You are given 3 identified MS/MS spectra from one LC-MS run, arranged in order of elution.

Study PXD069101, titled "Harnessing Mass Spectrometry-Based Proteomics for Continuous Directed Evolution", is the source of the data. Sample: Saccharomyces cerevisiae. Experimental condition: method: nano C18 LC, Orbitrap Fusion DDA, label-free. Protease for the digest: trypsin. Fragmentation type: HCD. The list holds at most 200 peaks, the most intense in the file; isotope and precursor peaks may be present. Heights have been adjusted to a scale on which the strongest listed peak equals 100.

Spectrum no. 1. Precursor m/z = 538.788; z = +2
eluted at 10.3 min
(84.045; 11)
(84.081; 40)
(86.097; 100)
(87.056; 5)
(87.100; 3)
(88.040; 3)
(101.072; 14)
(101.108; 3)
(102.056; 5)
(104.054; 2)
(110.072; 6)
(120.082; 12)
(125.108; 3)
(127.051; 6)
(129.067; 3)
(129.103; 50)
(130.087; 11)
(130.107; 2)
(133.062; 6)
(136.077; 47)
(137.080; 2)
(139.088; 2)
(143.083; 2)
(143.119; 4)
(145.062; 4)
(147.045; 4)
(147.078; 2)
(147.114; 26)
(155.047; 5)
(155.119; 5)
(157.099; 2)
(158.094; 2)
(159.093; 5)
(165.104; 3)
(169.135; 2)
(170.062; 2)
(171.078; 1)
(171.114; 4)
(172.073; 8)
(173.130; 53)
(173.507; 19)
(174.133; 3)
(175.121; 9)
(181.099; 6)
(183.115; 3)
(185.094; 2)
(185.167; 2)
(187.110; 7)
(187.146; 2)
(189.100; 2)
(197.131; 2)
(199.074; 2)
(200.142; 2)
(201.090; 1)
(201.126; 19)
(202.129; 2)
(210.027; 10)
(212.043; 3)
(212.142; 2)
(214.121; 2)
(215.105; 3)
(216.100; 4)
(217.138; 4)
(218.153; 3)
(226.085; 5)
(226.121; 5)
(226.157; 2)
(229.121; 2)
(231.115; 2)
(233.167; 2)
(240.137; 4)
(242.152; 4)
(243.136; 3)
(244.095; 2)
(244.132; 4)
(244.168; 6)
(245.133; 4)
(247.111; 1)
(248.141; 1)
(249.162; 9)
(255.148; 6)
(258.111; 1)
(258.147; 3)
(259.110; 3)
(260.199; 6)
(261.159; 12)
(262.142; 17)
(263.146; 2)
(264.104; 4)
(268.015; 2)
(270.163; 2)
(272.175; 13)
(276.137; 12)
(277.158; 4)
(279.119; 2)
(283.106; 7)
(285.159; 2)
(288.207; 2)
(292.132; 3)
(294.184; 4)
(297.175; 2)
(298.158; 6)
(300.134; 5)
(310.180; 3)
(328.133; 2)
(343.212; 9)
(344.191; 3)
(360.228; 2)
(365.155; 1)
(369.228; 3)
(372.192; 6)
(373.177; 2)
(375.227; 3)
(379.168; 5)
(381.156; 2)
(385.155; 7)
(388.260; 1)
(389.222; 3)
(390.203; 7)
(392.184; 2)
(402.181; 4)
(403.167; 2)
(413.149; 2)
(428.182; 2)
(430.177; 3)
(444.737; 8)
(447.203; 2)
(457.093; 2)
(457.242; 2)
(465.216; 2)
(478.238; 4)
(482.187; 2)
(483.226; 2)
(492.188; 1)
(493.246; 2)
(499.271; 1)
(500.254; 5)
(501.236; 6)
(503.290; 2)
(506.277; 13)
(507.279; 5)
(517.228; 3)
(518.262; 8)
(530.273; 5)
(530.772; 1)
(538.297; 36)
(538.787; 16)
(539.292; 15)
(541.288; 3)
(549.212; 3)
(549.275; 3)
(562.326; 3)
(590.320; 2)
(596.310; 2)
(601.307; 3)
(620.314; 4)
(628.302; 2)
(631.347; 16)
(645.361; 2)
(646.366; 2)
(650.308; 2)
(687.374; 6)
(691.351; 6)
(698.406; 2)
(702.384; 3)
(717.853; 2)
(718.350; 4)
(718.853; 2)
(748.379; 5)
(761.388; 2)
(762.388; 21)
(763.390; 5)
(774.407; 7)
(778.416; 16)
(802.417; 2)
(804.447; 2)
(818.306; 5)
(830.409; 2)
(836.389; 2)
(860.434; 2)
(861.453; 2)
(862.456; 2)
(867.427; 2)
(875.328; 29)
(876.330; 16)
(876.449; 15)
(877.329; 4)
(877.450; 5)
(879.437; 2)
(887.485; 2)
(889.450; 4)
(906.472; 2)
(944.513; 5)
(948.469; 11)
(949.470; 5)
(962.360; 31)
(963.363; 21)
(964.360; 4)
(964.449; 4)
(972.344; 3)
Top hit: KWAAAAVCEK
P(correct): 90%
Modifications: none
What each peak is:
147.114: y1
379.168: y3
478.238: y4
549.275: y5
620.314: y6
691.351: y7
762.388: y8
948.469: y9
698.406: b7
129.103: y1-H2O
130.087: y1-NH3
258.147: y2-H2O
297.175: b2-H2O
298.158: b2-NH3
101.108: a1
530.273: precursor-NH3²⁺
538.787: precursor²⁺
84.045: E-H2O immonium
84.081: K-NH3 immonium
102.056: E immonium
159.093: W immonium
130.107: y1-H2O isotope
530.772: precursor-NH3²⁺ isotope
539.292: precursor²⁺ isotope
763.390: y8 isotope
949.470: y9 isotope

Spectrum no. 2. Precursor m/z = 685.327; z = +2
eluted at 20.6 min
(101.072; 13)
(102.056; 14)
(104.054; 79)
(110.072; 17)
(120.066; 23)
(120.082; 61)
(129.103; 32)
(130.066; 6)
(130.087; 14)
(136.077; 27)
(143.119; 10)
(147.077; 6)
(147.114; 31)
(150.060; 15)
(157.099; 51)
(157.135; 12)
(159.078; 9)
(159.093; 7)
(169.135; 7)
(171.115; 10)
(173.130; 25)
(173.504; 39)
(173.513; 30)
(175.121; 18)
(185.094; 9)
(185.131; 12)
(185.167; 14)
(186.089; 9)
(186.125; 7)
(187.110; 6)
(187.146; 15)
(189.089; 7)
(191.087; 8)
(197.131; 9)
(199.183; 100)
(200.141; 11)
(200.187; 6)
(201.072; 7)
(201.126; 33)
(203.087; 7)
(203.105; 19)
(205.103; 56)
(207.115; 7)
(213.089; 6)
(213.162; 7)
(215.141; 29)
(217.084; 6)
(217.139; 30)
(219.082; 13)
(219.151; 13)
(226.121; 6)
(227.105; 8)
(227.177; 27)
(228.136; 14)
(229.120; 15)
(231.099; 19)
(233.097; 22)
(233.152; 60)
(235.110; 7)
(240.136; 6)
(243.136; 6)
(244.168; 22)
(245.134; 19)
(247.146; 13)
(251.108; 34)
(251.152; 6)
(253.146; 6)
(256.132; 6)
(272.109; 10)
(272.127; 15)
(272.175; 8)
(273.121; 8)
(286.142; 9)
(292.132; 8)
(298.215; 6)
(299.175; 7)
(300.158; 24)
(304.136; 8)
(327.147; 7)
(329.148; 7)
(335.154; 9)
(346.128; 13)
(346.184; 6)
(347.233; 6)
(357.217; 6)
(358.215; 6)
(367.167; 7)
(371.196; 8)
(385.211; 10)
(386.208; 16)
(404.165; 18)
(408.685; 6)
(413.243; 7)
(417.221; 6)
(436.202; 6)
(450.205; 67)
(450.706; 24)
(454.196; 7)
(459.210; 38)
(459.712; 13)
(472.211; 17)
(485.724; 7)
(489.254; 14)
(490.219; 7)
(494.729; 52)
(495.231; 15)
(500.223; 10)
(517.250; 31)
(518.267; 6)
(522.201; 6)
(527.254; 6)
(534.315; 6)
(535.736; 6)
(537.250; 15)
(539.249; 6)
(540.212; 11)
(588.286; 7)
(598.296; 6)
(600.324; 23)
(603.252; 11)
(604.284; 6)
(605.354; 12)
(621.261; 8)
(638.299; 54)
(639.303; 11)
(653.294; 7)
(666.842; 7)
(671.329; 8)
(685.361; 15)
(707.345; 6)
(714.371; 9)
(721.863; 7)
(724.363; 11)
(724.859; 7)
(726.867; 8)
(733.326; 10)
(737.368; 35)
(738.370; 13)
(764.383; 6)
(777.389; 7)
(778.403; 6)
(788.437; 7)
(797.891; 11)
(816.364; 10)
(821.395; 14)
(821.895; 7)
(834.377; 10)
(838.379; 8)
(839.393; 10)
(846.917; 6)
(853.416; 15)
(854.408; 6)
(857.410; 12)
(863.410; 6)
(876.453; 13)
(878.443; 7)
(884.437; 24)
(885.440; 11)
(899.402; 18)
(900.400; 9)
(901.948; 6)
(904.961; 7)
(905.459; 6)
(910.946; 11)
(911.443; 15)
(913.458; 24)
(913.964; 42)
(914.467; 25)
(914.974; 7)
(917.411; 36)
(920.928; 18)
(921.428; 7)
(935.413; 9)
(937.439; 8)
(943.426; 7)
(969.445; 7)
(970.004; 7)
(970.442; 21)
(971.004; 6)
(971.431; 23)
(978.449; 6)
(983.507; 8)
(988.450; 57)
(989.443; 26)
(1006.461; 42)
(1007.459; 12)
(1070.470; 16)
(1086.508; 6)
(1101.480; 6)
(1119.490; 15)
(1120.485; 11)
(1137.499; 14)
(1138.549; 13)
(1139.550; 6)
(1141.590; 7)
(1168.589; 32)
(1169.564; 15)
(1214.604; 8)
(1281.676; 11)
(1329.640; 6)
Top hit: MSANISETTAMIT
P(correct): 99%
Modifications: none
What each peak is:
120.066: y1
233.152: y2
219.082: b2
404.165: b4
517.250: b5
604.284: b6
733.326: b7
834.377: b8
935.413: b9
1006.461: b10
1137.499: b11
102.056: y1-H2O
215.141: y2-H2O
346.184: y3-H2O
417.221: y4-H2O
518.267: y5-H2O
201.072: b2-H2O
272.109: b3-H2O
500.223: b5-NH3
816.364: b8-H2O
917.411: b9-H2O
988.450: b10-H2O
1119.490: b11-H2O
191.087: a2
489.254: a5
273.121: SAN internal
299.175: ANI internal
304.136: TAM internal
386.208: SANI internal
104.054: M immonium
1007.459: b10 isotope
1120.485: b11-H2O isotope

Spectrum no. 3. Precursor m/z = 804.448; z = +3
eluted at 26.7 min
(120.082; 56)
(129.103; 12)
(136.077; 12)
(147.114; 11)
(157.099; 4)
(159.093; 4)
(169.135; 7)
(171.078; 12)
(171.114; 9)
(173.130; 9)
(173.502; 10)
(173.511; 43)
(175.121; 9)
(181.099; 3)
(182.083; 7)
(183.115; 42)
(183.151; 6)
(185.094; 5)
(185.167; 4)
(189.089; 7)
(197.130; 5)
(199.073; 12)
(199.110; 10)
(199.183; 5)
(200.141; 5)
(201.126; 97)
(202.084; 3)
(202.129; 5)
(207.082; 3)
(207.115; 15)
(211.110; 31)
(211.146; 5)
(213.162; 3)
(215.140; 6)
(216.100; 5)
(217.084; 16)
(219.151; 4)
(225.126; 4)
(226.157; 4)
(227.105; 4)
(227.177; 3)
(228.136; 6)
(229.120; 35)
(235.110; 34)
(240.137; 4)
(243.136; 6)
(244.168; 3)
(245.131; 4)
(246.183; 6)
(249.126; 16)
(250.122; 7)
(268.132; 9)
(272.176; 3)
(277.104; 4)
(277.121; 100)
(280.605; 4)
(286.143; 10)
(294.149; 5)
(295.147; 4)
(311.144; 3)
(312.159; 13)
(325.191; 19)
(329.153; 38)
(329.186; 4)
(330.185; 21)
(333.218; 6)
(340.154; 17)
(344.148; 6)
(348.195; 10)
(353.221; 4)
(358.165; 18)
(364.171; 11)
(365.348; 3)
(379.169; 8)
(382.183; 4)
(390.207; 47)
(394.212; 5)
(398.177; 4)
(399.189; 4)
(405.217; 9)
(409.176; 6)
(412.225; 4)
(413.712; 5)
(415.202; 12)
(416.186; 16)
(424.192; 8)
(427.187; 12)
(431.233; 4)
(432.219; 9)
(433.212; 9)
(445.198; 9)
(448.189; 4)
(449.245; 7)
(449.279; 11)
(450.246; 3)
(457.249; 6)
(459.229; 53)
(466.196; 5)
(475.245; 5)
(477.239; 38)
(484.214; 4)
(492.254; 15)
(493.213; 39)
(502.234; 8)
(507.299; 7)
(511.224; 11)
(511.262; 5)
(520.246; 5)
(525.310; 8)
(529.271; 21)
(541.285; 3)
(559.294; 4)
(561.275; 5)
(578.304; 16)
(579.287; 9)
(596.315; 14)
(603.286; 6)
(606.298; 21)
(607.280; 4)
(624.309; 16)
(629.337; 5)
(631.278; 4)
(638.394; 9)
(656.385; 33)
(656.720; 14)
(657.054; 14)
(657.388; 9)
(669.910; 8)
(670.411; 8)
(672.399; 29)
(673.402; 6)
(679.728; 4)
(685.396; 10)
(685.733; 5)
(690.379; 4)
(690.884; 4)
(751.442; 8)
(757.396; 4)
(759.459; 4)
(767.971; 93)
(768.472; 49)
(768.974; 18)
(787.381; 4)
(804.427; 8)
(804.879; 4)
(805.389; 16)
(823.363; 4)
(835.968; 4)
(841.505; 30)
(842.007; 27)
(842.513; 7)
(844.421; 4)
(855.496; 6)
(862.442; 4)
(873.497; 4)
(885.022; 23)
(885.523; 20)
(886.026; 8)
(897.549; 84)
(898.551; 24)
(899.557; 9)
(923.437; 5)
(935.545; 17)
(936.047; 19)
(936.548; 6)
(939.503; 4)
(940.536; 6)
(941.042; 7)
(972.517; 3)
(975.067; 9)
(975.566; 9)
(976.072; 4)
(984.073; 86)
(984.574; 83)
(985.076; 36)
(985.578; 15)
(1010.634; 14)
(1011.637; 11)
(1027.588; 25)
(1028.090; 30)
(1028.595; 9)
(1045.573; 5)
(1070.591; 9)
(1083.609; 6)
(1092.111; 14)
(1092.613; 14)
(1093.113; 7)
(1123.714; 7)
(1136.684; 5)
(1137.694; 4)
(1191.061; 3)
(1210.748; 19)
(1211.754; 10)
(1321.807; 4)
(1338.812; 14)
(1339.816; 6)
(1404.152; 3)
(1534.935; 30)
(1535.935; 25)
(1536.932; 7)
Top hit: EVESPTSFPVQSLIPKPLESVK
P(correct): 99%
Modifications: none
What each peak is:
147.114: y1
246.183: y2
333.218: y3
672.399: y6
897.549: y8
449.279: y8²⁺
1010.634: y9
1123.714: y10
1210.748: y11
1338.812: y12
669.910: y12²⁺
1534.935: y14
767.971: y14²⁺
841.505: y15²⁺
885.022: y16²⁺
935.545: y17²⁺
984.073: y18²⁺
1027.588: y19²⁺
685.396: y19³⁺
1092.111: y20²⁺
229.120: b2
358.165: b3
445.198: b4
129.103: y1-H2O
759.459: y14-NH3²⁺
975.067: y18-H2O²⁺
211.110: b2-H2O
340.154: b3-H2O
427.187: b4-H2O
201.126: a2
157.099: SP-CO internal
169.135: PV-CO internal
171.078: TS-H2O internal
171.114: PT-CO internal
181.099: PT-H2O internal
183.151: IP-CO internal
185.094: SP internal
189.089: TS internal
197.130: PV internal
199.073: ES-H2O internal
199.110: PT internal
199.183: LI-CO internal
200.141: VQ-CO internal
207.115: SF-CO internal
211.146: IP internal
215.140: LE-CO internal
216.100: QS internal
217.084: ES internal
225.126: LE-H2O internal
226.157: PK internal
227.177: LI internal
228.136: VQ internal
235.110: SF internal
243.136: LE internal
245.131: FP internal
268.132: SPT-H2O internal
286.143: SPT internal
325.191: PVQ internal
329.186: QSL internal
412.225: PVQS internal
431.233: SFPV internal
433.212: PTSF internal
525.310: PVQSL internal
629.337: PTSFPV internal
638.394: PVQSLI internal
120.082: F immonium
202.129: a2 isotope
670.411: y12²⁺ isotope
673.402: y6 isotope
685.733: y19³⁺ isotope
768.472: y14²⁺ isotope
768.974: y14²⁺ 2nd isotope
842.007: y15²⁺ isotope
842.513: y15²⁺ 2nd isotope
885.523: y16²⁺ isotope
886.026: y16²⁺ 2nd isotope
898.551: y8 isotope
899.557: y8 2nd isotope
936.047: y17²⁺ isotope
936.548: y17²⁺ 2nd isotope
975.566: y18-H2O²⁺ isotope
976.072: y18-H2O²⁺ 2nd isotope
984.574: y18²⁺ isotope
985.076: y18²⁺ 2nd isotope
985.578: y18²⁺ 3rd isotope
1011.637: y9 isotope
1028.090: y19²⁺ isotope
1028.595: y19²⁺ 2nd isotope
1092.613: y20²⁺ isotope
1093.113: y20²⁺ 2nd isotope
1211.754: y11 isotope
1339.816: y12 isotope
1535.935: y14 isotope
1536.932: y14 2nd isotope